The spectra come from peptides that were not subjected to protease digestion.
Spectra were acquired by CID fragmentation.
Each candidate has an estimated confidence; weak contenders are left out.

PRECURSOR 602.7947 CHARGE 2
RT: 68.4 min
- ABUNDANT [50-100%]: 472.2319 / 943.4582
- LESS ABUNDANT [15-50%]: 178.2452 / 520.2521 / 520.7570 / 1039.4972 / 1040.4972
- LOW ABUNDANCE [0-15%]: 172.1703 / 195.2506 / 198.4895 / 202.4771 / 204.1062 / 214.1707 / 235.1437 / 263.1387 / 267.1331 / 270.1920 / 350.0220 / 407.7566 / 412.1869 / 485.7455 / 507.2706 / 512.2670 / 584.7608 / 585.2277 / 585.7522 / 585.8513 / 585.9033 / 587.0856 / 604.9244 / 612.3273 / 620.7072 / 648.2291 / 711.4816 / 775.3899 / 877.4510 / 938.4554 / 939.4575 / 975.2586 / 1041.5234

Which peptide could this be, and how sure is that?
1. RIPNMYYTF (firm)

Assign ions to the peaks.
267.13  y(2)
270.19  b(2)
412.19  y(3)-18
520.25  b(8)(2+)
612.33  b(5)
775.39  b(6)
938.46  b(7)
1039.50  b(8)

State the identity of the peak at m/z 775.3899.
That's b(6) at m/z 775.3899, in other words the first 6 residues (RIPNMY), charge 1+.